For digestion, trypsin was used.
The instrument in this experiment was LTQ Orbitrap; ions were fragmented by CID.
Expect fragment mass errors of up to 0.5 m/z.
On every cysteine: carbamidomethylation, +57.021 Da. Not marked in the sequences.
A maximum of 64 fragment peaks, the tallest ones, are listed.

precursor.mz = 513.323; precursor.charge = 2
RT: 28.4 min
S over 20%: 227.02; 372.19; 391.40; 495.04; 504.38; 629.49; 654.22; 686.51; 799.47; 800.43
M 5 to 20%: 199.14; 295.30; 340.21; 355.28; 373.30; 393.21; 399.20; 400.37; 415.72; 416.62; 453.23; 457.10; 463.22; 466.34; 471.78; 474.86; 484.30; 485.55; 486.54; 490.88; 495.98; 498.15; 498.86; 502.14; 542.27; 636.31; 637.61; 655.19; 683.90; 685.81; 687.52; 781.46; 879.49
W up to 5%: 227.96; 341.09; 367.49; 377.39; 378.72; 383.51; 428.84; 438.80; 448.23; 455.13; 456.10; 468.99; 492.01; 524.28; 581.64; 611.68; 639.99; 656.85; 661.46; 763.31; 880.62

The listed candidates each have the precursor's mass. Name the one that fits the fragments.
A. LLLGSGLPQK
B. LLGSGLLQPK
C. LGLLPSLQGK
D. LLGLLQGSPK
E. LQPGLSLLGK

Chosen: A (LLLGSGLPQK).

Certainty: 99%
Peak annotations: a2 (199.14); b2 (227.02); b3 (340.21); y3-NH3 (355.28); y3 (372.19); y3 isotope (373.30); y8-H2O++ (391.40); y9++ (457.10); b5-H2O (466.34); b5 (484.30); p-H2O++ (504.38); y5 (542.27); y6 (629.49); b7-H2O (636.31); b7 (654.22); b7 isotope (655.19); y7 (686.51); y7 isotope (687.52); y8-H2O (781.46); y8 (799.47); y8 isotope (800.43); b9 (879.49); b9 isotope (880.62)